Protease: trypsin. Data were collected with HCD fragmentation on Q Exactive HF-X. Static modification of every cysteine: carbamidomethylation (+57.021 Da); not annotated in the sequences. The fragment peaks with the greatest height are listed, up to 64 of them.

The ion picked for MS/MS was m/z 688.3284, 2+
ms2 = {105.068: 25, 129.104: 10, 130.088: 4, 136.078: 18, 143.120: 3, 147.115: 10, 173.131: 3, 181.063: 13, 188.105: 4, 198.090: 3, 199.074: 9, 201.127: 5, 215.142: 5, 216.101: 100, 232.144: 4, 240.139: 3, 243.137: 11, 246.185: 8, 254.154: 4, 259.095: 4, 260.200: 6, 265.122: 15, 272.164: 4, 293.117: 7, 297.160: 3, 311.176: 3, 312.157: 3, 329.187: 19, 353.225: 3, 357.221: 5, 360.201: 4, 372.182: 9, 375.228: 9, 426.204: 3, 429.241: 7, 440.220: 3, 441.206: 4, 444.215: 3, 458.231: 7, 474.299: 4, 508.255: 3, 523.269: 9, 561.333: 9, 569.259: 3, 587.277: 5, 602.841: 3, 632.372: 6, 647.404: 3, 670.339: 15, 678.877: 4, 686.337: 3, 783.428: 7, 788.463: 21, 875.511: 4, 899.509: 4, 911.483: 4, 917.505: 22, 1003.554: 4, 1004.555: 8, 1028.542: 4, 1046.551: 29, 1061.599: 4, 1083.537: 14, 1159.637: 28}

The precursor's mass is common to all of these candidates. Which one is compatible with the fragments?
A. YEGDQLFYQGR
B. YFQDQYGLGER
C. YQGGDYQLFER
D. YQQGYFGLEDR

Best fit: A

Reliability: 99%
Peaks accounted for: [(136.08, "Imm-Y"), (232.14, "y2"), (265.12, "a2"), (293.12, "b2"), (360.20, "y3"), (523.27, "y4"), (670.34, "y5"), (783.43, "y6"), (911.48, "y7"), (1083.54, "y9")]